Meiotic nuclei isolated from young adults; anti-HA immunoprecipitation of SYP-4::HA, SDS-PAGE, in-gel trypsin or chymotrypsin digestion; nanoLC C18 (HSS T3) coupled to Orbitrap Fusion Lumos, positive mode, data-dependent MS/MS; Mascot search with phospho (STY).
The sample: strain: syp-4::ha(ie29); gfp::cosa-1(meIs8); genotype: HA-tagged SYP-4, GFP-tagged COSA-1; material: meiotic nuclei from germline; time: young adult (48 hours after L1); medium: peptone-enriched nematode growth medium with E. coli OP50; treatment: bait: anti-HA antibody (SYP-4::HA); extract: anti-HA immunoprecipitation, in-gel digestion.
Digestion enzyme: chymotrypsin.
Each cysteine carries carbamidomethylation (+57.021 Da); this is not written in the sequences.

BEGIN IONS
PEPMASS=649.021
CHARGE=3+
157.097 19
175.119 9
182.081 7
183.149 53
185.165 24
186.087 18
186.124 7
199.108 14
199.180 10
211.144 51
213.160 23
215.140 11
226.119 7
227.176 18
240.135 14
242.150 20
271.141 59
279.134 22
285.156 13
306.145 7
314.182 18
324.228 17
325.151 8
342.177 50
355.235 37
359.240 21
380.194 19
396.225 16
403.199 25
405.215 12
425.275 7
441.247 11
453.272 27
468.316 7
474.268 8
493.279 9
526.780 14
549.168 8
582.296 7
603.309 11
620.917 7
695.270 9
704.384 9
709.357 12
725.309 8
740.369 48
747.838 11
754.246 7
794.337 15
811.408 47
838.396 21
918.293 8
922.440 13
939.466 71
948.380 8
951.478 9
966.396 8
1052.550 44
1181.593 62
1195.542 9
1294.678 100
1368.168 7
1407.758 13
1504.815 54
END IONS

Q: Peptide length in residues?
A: 18 amino acid residues.

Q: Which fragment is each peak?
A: y(1) +R = 175.119, y(3) +AI = 359.240, y(4) +D = 474.268, y(5) +E = 603.309, y(6) +H = 740.369, y(7) +A = 811.408, y(8) +Q = 939.466, y(9) +I = 1052.550, y(9)^2 = 526.780, y(10) +E = 1181.593, y(11) +I = 1294.678, y(12) +I = 1407.758, y(12)^2 = 704.384, y(13) +P = 1504.815, b(2) +GV = 157.097, b(3) +N = 271.141, b(4) +A = 342.177, b(5) +V = 441.247, y(8)-NH3 = 922.440, y(10)-H2O^2 = 582.296, b(4)-NH3 = 325.151, a(4) = 314.182, int(PI-CO) = 183.149, int(NA) = 186.087, int(II-CO) = 199.180, int(PI) = 211.144, int(II) = 227.176, int(IQ) = 242.150, int(VNA) = 285.156, int(PII) = 324.228, int(PIIE) = 453.272

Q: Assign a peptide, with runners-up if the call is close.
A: GVNAVPIIEIQAHEDAIR
Probability: 0.99